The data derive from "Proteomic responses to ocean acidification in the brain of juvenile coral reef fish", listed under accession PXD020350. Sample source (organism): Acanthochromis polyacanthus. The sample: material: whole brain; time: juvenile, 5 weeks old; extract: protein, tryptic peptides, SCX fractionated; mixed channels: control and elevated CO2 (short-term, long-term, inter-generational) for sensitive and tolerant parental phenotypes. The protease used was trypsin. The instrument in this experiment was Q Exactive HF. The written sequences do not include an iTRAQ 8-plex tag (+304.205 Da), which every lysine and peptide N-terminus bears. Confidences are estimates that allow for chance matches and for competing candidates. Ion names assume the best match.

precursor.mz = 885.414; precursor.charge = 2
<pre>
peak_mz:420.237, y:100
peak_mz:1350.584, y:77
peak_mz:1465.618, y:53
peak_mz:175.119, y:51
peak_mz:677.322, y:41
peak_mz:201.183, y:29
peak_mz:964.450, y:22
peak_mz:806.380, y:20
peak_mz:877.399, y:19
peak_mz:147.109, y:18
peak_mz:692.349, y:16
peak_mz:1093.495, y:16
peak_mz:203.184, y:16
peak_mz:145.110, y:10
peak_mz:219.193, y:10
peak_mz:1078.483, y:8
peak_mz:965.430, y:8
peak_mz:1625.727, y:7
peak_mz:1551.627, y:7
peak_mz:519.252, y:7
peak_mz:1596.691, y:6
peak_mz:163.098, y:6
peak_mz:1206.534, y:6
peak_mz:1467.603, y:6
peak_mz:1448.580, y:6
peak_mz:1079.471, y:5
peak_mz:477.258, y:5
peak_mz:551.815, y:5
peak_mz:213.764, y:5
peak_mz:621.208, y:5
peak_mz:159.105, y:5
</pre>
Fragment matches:
ion	m/z
y1 +R	175.12
y5	519.25
y7 +GT	677.32
y9 +AE	877.40
y11 +NS	1078.48
y12 +Q	1206.53
y14 +GS	1350.58
b1 +D	420.24
b2 +G	477.26
b4 +SQ	692.35
b5 +N	806.38
b7 +SA	964.45
b8 +E	1093.50
Top candidate: DGSQNSAEGTGSAER - 99%
Share of listed intensity explained: 65%; Bonds covered: 10 of 14; Residues the ladder does not order: G9-T10, G11-E14